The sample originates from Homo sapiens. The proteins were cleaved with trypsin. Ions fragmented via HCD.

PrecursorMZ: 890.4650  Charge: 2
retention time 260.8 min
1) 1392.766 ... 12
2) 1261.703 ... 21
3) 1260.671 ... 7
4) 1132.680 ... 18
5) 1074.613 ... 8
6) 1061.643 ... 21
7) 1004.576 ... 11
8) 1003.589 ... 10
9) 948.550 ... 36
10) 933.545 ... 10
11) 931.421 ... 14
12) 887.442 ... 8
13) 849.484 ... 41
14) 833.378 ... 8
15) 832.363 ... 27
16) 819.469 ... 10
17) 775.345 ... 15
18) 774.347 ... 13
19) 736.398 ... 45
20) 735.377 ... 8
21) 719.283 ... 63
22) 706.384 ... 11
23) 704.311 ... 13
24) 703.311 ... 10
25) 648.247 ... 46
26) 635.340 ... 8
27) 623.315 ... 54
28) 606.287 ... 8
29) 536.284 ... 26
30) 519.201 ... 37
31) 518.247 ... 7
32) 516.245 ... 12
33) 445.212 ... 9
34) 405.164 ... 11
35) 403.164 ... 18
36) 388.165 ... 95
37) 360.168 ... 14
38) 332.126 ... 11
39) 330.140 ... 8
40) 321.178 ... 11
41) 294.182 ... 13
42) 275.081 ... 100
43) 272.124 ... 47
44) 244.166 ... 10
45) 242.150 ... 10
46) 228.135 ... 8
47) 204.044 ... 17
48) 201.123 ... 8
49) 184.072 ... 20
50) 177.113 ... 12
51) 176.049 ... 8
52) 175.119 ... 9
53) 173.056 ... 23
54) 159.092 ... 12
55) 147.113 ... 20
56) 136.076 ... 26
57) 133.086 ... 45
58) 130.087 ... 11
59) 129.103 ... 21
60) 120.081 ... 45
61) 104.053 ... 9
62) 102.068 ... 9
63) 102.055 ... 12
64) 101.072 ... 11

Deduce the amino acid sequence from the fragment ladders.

The precursor appears at m/z 890.4650 with charge 2+; its neutral mass is 1778.915 Da.

y ladder as read from the C-terminus, with water plus a proton (19.018) as the base:
y1 147.113: +128.095 = K
y2 294.182: +147.069 = F
y4 536.284: +242.102 = a gap that fits N + Q (order open)
y5 623.315: +87.031 = S
y6 736.398: +113.083 = L/I
y7 849.484: +113.086 = L/I
y8 948.550: +99.066 = V
y9 1061.643: +113.093 = L/I
y10 1132.680: +71.037 = A
y11 1261.703: +129.023 = E
Difference between MH+ and the last y ion: 518.22 = unidentified residues

The b ladder begins at 1.007 (a proton) and is read from the N-terminus:
b1 204.044: +203.037 = C(+57.02) with the terminal +43.01
b2 275.081: +71.037 = A
b3 388.165: +113.084 = L/I
b4 519.201: +131.036 = M
b5 648.247: +129.046 = E
b6 719.283: +71.036 = A
b7 832.363: +113.080 = L/I

From these steps alone: [Carbamyl]-C[Carbamidomethyl]ALMEALVLLS<gap 242.102>FK. I and L are not distinguished.

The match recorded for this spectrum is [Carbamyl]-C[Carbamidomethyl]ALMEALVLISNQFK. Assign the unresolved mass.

The gap of 242.102 is NQ, calculated 242.102.
Calculated mass 1778.906 Da; observed 1778.915 Da.

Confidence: high, 99%
Explained peaks:
imm. Q	101.072
imm. E	102.055
imm. M	104.053
imm. F	120.081
y(1)-H2O	129.103
y(1)-NH3	130.087
y(1)	147.113
a(1)	176.049
int. IS	201.123
b(1)	204.044
b(2)	275.081
y(2)	294.182
int. SNQ	330.140
int. MEA	332.126
a(3)	360.168
b(3)	388.165
int. ALME	445.212
b(4)	519.201
y(4)	536.284
y(5)-NH3	606.287
y(5)	623.315
b(5)	648.247
b(6)	719.283
y(6)	736.398
b(7)	832.363
y(7)	849.484
y(8)	948.550
y(9)	1061.643
y(10)	1132.680
y(11)	1261.703
y(12)	1392.766